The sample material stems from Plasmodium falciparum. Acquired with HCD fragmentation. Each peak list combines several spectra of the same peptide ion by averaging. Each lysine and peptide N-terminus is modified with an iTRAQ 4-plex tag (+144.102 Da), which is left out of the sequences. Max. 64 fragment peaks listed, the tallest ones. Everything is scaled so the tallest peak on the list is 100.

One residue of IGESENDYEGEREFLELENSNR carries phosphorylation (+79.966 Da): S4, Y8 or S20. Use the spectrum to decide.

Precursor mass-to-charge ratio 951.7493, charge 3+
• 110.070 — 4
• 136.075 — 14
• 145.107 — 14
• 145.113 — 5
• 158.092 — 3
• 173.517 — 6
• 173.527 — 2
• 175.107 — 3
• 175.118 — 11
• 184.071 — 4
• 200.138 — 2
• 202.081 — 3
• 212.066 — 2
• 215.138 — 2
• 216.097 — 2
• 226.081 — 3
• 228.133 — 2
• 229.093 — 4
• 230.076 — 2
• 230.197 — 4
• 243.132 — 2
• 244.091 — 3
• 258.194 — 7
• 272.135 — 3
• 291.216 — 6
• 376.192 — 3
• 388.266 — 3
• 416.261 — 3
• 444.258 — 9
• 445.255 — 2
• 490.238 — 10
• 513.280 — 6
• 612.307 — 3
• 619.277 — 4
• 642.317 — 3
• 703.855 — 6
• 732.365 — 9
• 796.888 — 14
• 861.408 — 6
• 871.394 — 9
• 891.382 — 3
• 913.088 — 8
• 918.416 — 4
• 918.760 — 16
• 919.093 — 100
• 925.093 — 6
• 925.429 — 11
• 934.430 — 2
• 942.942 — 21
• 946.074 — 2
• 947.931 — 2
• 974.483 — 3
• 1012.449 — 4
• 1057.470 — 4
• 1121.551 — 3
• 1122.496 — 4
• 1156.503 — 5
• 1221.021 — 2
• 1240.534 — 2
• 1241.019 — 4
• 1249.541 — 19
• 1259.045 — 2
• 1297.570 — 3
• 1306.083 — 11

Answer: S4 (IGES[Phospho]ENDYEGEREFLELENSNR). Modification at S4 explains y15++ at 942.942 and y17++ at 1057.470; modification at Y8 does not. Ion evidence (y4 at 490.238, y13++ at 796.888 and y15++ at 942.942) fits S4, not S20.

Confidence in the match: 99%
Matched peaks: y1 +R = 175.118; y3 +SN = 376.192; y4 +N = 490.238; y5 +E = 619.277; y6 +L = 732.365; y7 +E = 861.408; y8 +L = 974.483; y9 +F = 1121.551; y11++ +RE = 703.855; y13++ +GE = 796.888; y15++ +YE = 942.942; y17++ +ND = 1057.470; b1 +I = 258.194; b3 +GE = 444.258; y1-NH3 = 158.092; y2-NH3 = 272.135; y15-NH3++ = 934.430; y19-H3PO4++ = 1156.503; y20-H3PO4++ = 1221.021; y21-H3PO4++ = 1249.541; b4-H3PO4 = 513.280; b5-H3PO4 = 642.317; b7-H3PO4 = 871.394; b14-H3PO4++ = 891.382; b15-H3PO4++ = 947.931; b16-H3PO4++ = 1012.449; a1 = 230.197; a3 = 416.261; parent-H3PO4+++ = 919.093; parent-NH3+++ = 946.074; int(NS-H2O) = 184.071; int(NS) = 202.081; int(LE-CO) = 215.138; int(EN-CO) = 216.097; int(EN-H2O) = 226.081; int(ND) = 230.076; int(LE) = 243.132; int(EN) = 244.091; imm. Y = 136.075; intact tag = 145.107; b3 iso1 = 445.255